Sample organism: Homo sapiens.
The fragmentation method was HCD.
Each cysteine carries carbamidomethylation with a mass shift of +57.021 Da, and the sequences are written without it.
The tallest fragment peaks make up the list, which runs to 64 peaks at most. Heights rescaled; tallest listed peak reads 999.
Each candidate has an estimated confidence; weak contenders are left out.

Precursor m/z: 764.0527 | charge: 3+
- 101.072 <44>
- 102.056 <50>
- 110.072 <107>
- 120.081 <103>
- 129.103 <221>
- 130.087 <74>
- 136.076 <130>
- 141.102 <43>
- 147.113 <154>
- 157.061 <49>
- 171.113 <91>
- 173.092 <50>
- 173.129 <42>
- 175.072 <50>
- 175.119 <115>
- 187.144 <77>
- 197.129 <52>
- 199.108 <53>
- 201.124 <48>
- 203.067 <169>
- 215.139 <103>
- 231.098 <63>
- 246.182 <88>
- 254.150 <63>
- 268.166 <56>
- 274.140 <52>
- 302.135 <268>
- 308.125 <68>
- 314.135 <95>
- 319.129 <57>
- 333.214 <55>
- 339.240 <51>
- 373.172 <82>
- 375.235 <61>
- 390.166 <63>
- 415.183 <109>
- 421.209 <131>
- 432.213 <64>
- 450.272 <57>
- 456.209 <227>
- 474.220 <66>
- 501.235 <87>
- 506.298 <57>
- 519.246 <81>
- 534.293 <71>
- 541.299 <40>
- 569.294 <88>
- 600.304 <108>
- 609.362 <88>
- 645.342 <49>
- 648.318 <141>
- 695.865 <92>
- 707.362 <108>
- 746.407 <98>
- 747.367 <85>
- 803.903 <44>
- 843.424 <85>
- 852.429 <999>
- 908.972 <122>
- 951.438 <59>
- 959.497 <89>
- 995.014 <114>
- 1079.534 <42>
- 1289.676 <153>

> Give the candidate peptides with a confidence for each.
#1 SDVATIPTDTPLKEENEGFVK	high

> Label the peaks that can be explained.
- E immonium, 102.056
- F immonium, 120.081
- y1-H2O, 129.103
- y1-NH3, 130.087
- y1, 147.113
- int. VA, 171.113
- int. AT, 173.092
- a2, 175.072
- int. TI-CO, 187.144
- y3++, 197.129
- int. PT, 199.108
- b2, 203.067
- int. TI, 215.139
- y2, 246.182
- a3, 274.140
- b3, 302.135
- int. PTD, 314.135
- int. PLK, 339.240
- b4, 373.172
- int. PTDT, 415.183
- y4, 450.272
- b5-H2O, 456.209
- b5, 474.220
- int. KEEN, 501.235
- b6-H2O, 569.294
- y11++, 645.342
- y12++, 695.865
- y14++, 803.903
- y15-H2O++, 843.424
- y15++, 852.429
- y16++, 908.972
- y8, 951.438
- y17++, 959.497
- y18++, 995.014
- y9, 1079.534
- y11, 1289.676